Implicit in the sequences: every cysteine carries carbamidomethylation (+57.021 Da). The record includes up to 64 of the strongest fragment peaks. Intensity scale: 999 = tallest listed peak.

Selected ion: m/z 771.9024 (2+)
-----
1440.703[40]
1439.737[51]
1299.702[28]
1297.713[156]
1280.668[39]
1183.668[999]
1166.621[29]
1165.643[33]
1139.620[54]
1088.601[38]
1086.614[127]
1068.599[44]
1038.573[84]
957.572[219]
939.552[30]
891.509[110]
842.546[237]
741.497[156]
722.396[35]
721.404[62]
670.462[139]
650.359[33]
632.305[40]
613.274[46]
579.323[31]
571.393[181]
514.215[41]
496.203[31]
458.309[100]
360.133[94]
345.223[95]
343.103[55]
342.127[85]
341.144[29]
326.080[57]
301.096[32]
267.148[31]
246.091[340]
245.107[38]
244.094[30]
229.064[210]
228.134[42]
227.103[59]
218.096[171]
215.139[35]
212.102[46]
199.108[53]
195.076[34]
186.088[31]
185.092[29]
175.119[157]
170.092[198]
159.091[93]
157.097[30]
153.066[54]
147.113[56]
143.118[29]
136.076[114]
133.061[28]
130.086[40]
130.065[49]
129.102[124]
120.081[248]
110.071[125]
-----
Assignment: MNNPIPSNLKSEAK (90%)
Elemental formula: C65H111N19O22S
Precursor mass error: +2.0 ppm
Bond coverage: 4 of 13
Order taken from the database: M1-N2, I5-A13
Fragment ions: y1-H2O 129.102, y1-NH3 130.086, y1 147.113, internal PS-CO 157.097, internal PS 185.092, internal NP 212.102, a2 218.096, internal NL 228.134, b2-NH3 229.064, b2 246.091, b3-NH3 343.103, b3 360.133, y10-H2O 1068.599, y10 1086.614, y11 1183.668, y12 1297.713

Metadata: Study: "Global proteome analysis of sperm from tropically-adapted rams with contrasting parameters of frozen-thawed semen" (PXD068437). The sample analysed here came from Ovis aries. Recorded for this sample: strain: hair sheep. Enzymatic digestion was performed using trypsin. Measurements were performed with Q Exactive Plus as the instrument.